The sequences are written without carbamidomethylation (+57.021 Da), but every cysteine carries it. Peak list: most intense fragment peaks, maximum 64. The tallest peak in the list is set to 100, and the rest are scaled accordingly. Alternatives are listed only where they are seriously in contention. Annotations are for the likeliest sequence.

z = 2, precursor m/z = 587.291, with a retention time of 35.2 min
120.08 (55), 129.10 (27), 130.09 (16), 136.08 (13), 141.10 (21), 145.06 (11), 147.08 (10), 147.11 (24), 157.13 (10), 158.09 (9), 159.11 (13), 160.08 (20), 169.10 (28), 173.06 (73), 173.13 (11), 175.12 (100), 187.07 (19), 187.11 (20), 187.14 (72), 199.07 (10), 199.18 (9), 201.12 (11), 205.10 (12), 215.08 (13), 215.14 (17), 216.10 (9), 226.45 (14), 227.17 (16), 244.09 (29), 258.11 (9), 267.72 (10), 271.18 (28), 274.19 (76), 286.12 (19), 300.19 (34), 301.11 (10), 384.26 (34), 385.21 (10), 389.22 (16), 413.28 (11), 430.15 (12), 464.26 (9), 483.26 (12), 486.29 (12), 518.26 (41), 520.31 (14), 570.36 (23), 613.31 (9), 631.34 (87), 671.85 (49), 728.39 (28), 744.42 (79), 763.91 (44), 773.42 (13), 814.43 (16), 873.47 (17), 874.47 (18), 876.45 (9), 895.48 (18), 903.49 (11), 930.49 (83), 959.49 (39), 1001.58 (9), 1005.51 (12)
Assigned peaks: [(175.12, "y1"), (274.19, "y2"), (389.22, "y3"), (518.26, "y4"), (631.34, "y5"), (744.42, "y6"), (873.47, "y7"), (930.49, "y8"), (173.06, "b2"), (244.09, "b3"), (301.11, "b4"), (430.15, "b5"), (158.09, "y1-NH3"), (145.06, "a2"), (216.10, "a3"), (187.07, "internal-GE"), (199.18, "internal-LL-CO"), (227.17, "internal-LL"), (258.11, "internal-AGE"), (874.47, "y7 iso1")]
Peptide: DGAGELLEDVR
Estimated confidence: secure
Monoisotopic mass: 1172.5673 Da; Cleavages seen: 9 of 10; Observed mass: 1172.567 Da; Order not shown by the fragments: D1-G2

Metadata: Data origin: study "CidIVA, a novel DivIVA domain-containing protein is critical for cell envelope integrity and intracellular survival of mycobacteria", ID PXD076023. Conditions of this sample: organism: Mycobacterium smegmatis; material: cell lysate immunoprecipitate; treatment: anti-FLAG pull-down; time: 12 h growth. The sample was digested using trypsin. Mass spectrometer: orbitrap. Fragmentation method: HCD.